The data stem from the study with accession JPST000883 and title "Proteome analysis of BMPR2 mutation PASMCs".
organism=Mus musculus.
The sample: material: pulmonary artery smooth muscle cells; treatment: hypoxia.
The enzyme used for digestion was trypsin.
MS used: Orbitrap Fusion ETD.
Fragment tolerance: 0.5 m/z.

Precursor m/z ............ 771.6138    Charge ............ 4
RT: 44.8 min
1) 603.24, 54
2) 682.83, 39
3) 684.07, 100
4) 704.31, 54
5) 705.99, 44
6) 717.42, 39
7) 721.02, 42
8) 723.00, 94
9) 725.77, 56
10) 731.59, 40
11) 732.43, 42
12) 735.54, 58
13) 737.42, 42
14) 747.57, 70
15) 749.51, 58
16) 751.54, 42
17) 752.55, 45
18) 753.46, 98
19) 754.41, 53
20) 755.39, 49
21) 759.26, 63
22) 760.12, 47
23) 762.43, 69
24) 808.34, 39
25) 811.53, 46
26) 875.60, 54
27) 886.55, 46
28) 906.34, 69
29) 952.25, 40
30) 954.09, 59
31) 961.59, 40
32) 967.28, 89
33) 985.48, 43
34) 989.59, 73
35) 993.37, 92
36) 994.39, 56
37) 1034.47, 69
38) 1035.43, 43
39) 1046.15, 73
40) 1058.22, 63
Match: AINEAYKEDYHKSLEDALSSDTSGHFR
Match confidence: near certain, 99%
Runners-up: -
PTMs: none | Elemental formula: C133H199N37O48 | Theoretical neutral mass: 3082.4268 Da | Share of listed intensity explained: 32% | Bonds covered: 9 of 26 | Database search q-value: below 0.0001 | Neutral mass: 3082.426 Da | Residues whose order the peaks leave open: A1-D9, Y10-H11, S13-D16, S20-D21, S23-R27
Fragment matches:
  603.24 y5
  704.31 y6 +T
  906.34 y8 +SD
  993.37 y9 +S
  811.53 y15^2
  875.60 y16^2 +K
  1034.47 b9
  954.09 b16^2
  989.59 b17^2 +A
  1046.15 b18^2 +L
  994.39 y9 13C
  1035.43 b9 13C